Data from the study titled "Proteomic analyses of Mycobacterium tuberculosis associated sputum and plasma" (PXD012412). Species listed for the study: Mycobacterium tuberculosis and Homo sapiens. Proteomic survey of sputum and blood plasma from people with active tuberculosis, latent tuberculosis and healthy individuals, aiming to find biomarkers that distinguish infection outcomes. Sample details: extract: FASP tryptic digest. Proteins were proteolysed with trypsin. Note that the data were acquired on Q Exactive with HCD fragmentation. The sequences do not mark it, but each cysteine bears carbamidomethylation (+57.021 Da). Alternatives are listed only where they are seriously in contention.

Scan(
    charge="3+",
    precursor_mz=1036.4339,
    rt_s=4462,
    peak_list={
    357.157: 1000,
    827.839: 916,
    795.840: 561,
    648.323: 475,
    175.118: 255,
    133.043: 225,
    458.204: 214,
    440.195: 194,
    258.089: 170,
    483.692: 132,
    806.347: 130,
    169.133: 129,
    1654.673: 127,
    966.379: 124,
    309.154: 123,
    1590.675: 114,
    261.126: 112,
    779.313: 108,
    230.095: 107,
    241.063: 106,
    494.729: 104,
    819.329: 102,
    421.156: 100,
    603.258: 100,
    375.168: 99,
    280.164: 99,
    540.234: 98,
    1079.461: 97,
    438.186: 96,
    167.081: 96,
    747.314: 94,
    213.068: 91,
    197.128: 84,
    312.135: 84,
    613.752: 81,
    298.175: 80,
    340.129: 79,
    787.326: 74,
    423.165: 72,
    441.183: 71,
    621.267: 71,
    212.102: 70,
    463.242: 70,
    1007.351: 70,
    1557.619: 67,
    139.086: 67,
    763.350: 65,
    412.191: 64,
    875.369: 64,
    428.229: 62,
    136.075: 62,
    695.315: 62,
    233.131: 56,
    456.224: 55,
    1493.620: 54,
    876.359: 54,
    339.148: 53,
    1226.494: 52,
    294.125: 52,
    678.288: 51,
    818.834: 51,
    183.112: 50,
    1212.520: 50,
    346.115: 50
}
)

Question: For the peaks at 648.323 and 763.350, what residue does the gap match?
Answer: Measured gap 115.027 versus residue mass 115.027: a match to aspartate (D).

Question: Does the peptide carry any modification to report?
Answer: Yes, record oxidation on M10 and oxidation on M19.

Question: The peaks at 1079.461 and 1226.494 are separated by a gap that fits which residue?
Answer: With a residue mass of 147.035, methionine (M) with oxidation matches the gap of 147.033.

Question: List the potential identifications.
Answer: CPVTYGQCLM[+15.9949]LNPPNFCEM[+15.9949]DGQCKR
Probability: 98%

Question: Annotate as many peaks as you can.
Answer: 133.043 is a1, 136.075 is imm(Y), 169.133 is internal PV-CO, 175.118 is y1, 197.128 is internal PV, 212.102 is internal NP, 230.095 is a2, 233.131 is internal LM[+15.9949]-CO, 258.089 is b2, 261.126 is internal LM[+15.9949], 280.164 is internal PVT-H2O, 298.175 is internal PVT, 309.154 is internal NPP, 339.148 is b3-H2O, 346.115 is internal GQC, 357.157 is b3, 375.168 is internal M[+15.9949]LN, 421.156 is internal CLM[+15.9949], 440.195 is b4-H2O, 456.224 is internal PPNF, 458.204 is b4, 463.242 is y3, 603.258 is b5-H2O, 621.267 is b5, 648.323 is y5, 678.288 is b6, 747.314 is y12-CH4SO 2+, 763.350 is y6, 779.313 is y12 2+, 795.840 is y13-CH4SO 2+, 806.347 is b7, 818.834 is y13-H2O 2+, 819.329 is y13-NH3 2+, 827.839 is y13 2+, 966.379 is b8, 1079.461 is b9, 1226.494 is b10, 1493.620 is y12-CH4SO, 1557.619 is y12, 1590.675 is y13-CH4SO, 1654.673 is y13

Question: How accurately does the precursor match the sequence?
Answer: Computed m/z 1036.4372, giving -3.2 ppm error.